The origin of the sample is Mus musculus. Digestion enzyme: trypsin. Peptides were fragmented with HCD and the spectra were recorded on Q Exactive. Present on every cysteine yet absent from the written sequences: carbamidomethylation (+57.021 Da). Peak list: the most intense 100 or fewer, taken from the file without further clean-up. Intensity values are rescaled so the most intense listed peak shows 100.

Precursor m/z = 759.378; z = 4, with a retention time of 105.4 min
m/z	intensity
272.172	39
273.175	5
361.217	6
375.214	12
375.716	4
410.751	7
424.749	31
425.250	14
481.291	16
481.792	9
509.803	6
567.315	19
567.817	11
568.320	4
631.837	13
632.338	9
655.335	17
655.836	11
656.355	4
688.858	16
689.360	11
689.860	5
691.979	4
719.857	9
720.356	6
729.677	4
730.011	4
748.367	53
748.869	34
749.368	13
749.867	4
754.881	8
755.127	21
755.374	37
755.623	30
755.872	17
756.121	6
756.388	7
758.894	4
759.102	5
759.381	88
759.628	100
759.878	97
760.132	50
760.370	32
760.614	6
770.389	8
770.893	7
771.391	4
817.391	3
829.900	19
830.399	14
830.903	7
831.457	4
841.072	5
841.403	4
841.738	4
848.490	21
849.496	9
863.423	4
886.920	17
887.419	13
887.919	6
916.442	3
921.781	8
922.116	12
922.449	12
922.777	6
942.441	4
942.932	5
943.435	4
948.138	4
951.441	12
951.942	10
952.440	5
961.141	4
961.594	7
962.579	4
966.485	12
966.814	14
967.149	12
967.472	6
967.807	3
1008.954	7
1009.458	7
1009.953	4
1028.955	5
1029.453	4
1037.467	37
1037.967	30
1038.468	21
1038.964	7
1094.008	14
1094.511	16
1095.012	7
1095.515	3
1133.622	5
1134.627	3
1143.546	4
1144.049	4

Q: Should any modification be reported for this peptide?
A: No, nothing to report.

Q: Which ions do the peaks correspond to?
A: 272.172 = y2 +PR; 655.335 = y12 2+; 719.857 = y13 2+ +E; 748.367 = y14 2+ +G; 829.900 = y15 2+ +Y; 886.920 = y16 2+ +N; 951.441 = y17 2+ +E; 1008.954 = y18 2+ +D; 1037.467 = y19 2+ +G; 691.979 = y19 3+; 1094.008 = y20 2+ +I; 729.677 = y20 3+; 1143.546 = y21 2+ +V; 966.485 = y26 3+; 375.214 = b6 2+; 848.490 = b7 +V; 424.749 = b7 2+; 481.291 = b8 2+ +I; 509.803 = b9 2+ +G; 1133.622 = b10 +D; 567.315 = b10 2+; 631.837 = b11 2+ +E; 688.858 = b12 2+ +N; 770.389 = b13 2+ +Y; 863.423 = b15 2+ +GE; 817.391 = b22 3+; 841.072 = b23 3+ +A; 921.781 = b25 3+ +LE; 942.441 = y17-H2O 2+; 942.932 = y17-NH3 2+; 1028.955 = y19-NH3 2+; 831.457 = b7-NH3; 754.881 = precursor-H2O 4+; 755.127 = precursor-NH3 4+; 759.381 = precursor 4+; 273.175 = y2 13C; 375.716 = b6 2+ 13C; 425.250 = b7 2+ 13C; 481.792 = b8 2+ 13C; 567.817 = b10 2+ 13C; 568.320 = b10 2+ 13C2; 632.338 = b11 2+ 13C; 655.836 = y12 2+ 13C; 689.360 = b12 2+ 13C; 689.860 = b12 2+ 13C2; 720.356 = y13 2+ 13C; 730.011 = y20 3+ 13C; 748.869 = y14 2+ 13C; 749.368 = y14 2+ 13C2; 749.867 = y14 2+ 13C3; 755.374 = precursor-NH3 4+ 13C; 755.623 = precursor-NH3 4+ 13C2; 755.872 = precursor-NH3 4+ 13C3; 759.628 = precursor 4+ 13C; 759.878 = precursor 4+ 13C2; 760.132 = precursor 4+ 13C3; 770.893 = b13 2+ 13C; 771.391 = b13 2+ 13C2; 830.399 = y15 2+ 13C; 830.903 = y15 2+ 13C2; 841.403 = b23 3+ 13C; 841.738 = b23 3+ 13C2; 849.496 = b7 13C; 887.419 = y16 2+ 13C; 887.919 = y16 2+ 13C2; 922.116 = b25 3+ 13C; 922.449 = b25 3+ 13C2; 922.777 = b25 3+ 13C3; 943.435 = y17-NH3 2+ 13C; 951.942 = y17 2+ 13C; 952.440 = y17 2+ 13C2; 966.814 = y26 3+ 13C; 967.149 = y26 3+ 13C2; 1009.458 = y18 2+ 13C; 1009.953 = y18 2+ 13C2; 1029.453 = y19-NH3 2+ 13C; 1037.967 = y19 2+ 13C; 1038.468 = y19 2+ 13C2; 1038.964 = y19 2+ 13C3; 1094.511 = y20 2+ 13C; 1095.012 = y20 2+ 13C2; 1095.515 = y20 2+ 13C3; 1134.627 = b10 13C; 1144.049 = y21 2+ 13C

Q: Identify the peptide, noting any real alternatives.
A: HGIRWVVIGDENYGEGSSREHAALEPR
Posterior probability: 99%